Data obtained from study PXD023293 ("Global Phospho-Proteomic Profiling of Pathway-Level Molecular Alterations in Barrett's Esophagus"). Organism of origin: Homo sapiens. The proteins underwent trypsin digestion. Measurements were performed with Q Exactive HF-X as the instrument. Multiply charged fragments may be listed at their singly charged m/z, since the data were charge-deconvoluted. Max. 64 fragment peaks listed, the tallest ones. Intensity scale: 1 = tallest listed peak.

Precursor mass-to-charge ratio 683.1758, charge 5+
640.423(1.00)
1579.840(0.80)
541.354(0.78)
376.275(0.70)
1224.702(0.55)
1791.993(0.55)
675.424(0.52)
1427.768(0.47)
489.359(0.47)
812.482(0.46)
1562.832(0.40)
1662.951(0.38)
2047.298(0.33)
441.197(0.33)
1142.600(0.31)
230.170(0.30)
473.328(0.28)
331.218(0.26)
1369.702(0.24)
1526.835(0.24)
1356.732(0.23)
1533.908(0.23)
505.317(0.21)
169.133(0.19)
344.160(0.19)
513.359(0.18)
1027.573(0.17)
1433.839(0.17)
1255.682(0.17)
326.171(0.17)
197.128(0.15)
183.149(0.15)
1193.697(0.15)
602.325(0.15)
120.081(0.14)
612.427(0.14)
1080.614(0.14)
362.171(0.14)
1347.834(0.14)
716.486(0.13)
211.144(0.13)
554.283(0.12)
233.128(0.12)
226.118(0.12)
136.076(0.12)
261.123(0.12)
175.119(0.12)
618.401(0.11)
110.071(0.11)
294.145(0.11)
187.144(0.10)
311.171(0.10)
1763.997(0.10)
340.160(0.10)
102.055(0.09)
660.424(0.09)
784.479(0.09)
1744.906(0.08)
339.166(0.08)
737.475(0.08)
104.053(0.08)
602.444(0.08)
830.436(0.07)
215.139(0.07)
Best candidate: [TMT6plex]-TPIVPVEDLPYTLSMVATIDSQHGIEK[TMT6plex] - 0.99
Mods: a TMT 6/10/11-plex tag on the N-terminus and a TMT 6/10/11-plex tag on K27
Molecular formula: C148[13C]8H253N33[15N]2O47S
Calculated mass: 3410.8413 Da
Precursor mass error: +0.4 ppm
Intensity explained: 60%
Bonds covered: 18 of 26
Protein: von Willebrand factor A domain-containing protein 5A (VWA5A, O00534)
Organism: Homo sapiens
Measured neutral mass: 3410.843 Da
Fragment annotation: E immonium = 102.055, M immonium = 104.053, H immonium = 110.071, Y immonium = 136.076, internal VP-CO = 169.133, internal PI-CO = 183.149, internal TL-CO = 187.144, internal VP = 197.128, internal PI = 211.144, internal TL = 215.139, cleaved tag = 230.170, internal PY-CO = 233.128, internal PY = 261.123, internal PVE = 326.171, b1 = 331.218, internal PYT-H2O = 344.160, internal PYT = 362.171, y1 = 376.275, internal PVED = 441.197, y2 = 505.317, a3 = 513.359, b3 = 541.354, internal PVEDL = 554.283, a4 = 612.427, y3 = 618.401, b4 = 640.423, y4 = 675.424, b5 = 737.475, y5 = 812.482, y7 = 1027.573, b8 = 1080.614, y8 = 1142.600, b9 = 1193.697, y9 = 1255.682, y10 = 1356.732, y11 = 1427.768, y12 = 1526.835, y14 = 1744.906